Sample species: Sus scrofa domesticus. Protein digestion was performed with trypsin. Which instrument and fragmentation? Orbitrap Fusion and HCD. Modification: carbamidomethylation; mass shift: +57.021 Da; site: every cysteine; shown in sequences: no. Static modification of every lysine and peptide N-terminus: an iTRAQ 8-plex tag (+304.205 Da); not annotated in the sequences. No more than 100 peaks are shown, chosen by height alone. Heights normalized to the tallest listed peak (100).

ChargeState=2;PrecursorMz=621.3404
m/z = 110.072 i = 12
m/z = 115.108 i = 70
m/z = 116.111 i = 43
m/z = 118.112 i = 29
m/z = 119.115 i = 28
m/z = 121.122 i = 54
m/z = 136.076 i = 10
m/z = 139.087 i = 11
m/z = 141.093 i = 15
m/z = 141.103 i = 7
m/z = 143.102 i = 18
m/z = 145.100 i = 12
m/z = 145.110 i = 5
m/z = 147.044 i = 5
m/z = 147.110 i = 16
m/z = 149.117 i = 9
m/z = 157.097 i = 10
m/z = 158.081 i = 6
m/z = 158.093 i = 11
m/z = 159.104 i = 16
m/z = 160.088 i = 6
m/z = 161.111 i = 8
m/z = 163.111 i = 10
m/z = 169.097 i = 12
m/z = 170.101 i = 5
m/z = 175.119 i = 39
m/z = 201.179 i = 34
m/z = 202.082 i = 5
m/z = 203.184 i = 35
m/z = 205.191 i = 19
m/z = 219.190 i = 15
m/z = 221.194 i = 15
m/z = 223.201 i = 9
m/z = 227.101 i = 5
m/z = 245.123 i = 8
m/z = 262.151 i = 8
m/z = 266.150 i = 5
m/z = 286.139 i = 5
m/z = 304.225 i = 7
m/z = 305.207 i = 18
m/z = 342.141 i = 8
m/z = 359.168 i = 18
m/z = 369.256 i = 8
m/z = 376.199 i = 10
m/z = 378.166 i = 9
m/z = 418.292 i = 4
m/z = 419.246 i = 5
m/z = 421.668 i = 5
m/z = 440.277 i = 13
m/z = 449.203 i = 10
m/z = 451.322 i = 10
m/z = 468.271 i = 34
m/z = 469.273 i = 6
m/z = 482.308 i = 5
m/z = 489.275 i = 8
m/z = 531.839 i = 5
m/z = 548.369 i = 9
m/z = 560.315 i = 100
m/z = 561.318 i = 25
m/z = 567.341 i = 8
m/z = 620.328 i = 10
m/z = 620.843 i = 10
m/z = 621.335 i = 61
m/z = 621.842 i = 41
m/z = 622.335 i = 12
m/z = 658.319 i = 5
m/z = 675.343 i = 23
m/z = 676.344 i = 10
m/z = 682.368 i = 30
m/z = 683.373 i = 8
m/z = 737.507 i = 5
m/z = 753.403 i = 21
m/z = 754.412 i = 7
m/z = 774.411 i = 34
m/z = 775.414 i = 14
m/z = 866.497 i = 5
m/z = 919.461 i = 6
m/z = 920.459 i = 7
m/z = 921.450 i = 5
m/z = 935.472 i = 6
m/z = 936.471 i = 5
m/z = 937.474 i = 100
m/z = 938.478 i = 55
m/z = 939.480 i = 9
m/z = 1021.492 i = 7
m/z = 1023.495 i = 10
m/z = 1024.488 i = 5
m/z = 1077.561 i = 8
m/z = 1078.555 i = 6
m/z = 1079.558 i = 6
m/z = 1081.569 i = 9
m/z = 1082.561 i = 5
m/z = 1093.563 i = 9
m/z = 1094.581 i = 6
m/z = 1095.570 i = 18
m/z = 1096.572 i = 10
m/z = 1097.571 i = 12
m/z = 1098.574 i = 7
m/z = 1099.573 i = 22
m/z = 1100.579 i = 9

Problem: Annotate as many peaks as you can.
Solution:
m/z 175.119: y_1
m/z 262.151: y_2
m/z 376.199: y_3
m/z 489.275: y_4
m/z 560.315: y_5
m/z 675.343: y_6
m/z 774.411: y_7
m/z 468.271: b_1
m/z 567.341: b_2
m/z 682.368: b_3
m/z 753.403: b_4
m/z 866.497: b_5
m/z 158.093: y_1-NH3
m/z 245.123: y_2-NH3
m/z 359.168: y_3-NH3
m/z 658.319: y_6-NH3
m/z 440.277: a_1
m/z 286.139: internal VDA
m/z 136.076: imm. Y
m/z 115.108: reporter
m/z 116.111: reporter
m/z 118.112: reporter
m/z 119.115: reporter
m/z 121.122: reporter
m/z 469.273: b_1+i
m/z 561.318: y_5+i
m/z 676.344: y_6+i
m/z 683.373: b_3+i
m/z 754.412: b_4+i
m/z 775.414: y_7+i

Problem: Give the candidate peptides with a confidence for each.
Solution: YVDAINSR
Probability correct: 0.99
Runners-up: none in contention